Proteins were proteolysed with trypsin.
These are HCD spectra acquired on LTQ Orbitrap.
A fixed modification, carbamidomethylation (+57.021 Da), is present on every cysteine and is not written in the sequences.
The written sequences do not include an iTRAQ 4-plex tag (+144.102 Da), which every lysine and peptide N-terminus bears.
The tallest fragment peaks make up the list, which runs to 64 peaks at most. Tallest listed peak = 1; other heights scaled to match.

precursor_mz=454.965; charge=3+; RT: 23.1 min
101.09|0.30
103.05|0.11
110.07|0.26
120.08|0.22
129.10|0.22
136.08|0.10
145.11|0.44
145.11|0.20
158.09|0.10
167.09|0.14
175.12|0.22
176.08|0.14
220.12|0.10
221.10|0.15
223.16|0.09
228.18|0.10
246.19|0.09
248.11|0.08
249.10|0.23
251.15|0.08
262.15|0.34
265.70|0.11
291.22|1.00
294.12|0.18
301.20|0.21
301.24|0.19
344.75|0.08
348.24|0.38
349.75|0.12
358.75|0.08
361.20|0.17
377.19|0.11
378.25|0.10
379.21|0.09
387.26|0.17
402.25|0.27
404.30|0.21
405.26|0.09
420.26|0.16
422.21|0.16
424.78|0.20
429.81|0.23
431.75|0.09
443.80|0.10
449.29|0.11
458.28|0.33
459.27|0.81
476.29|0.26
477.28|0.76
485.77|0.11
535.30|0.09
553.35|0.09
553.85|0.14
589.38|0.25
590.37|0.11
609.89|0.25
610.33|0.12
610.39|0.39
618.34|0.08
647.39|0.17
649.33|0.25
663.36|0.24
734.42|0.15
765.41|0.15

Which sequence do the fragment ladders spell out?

The uncharged mass of the precursor at m/z 454.965 (3+) is 1361.873 Da.

Beginning at water plus a proton (19.018), read the y ions from the C-terminus:
y1 291.22: +272.20 = K(+144.10)
y2 420.26: +129.04 = E
y3 477.28: +57.02 = G
y4 590.37: +113.09 = L/I
y5 647.39: +57.02 = G
y6 734.42: +87.03 = S
Interval from the last y ion to the full peptide (MH+): 628.46 = a gap that this step does not resolve

The steps fix <628.46>SGLGEK, where a mass stands for residues that they leave open. Each L may be isoleucine.

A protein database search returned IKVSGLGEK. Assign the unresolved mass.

- [+144.1021]-IK[+144.1021]V: calculated 628.452, observed 628.46
Total: 1361.861 Da calculated, 1361.873 Da from the precursor.

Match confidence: high, 90%
Annotation:
291.22  y1
459.27  y3-H2O
477.28  y3
402.25  y2-H2O
647.39  y5
387.26  b5++
420.26  y2
734.42  y6
349.75  b4-H2O++
265.70  b2++
590.37  y4
443.80  b6++
378.25  b5-H2O++
553.35  y8++
358.75  b4++